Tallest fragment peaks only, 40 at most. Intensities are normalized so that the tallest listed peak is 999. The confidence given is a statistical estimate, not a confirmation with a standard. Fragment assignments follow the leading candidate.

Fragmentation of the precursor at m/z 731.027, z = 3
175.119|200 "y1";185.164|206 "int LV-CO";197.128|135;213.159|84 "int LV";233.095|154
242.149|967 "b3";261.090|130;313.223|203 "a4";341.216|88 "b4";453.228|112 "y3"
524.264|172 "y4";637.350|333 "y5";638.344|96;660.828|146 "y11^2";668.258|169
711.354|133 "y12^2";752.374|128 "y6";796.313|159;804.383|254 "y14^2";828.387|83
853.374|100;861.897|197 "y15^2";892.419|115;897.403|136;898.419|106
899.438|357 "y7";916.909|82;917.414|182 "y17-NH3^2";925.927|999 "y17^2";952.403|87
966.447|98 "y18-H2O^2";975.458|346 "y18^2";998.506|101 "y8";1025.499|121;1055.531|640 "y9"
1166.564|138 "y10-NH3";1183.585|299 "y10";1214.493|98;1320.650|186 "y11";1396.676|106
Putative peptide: AGLVGADGETHQGVFDIAFMR
Confidence in the match: 99%
Not ruled out: -
PTMs: none | Molecular formula: C96H147N27O30S | Monoisotopic mass: 2190.0528 Da | Explained intensity: 78% | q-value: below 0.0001 | Protein: 1-deoxy-D-xylulose-5-phosphate synthase (dxs, A0ABM5LYT8) | Position in protein: 418-438 | Protein's organism: Bacillus atrophaeus

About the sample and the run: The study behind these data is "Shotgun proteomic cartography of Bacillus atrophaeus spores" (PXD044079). organism=Bacillus atrophaeus ATCC 9372. The sample: strain: ATCC 9372; material: spores; extract: SDS-PAGE single band, trypsin digest. The proteins were cleaved with trypsin. Spectrometer: Q Exactive HF.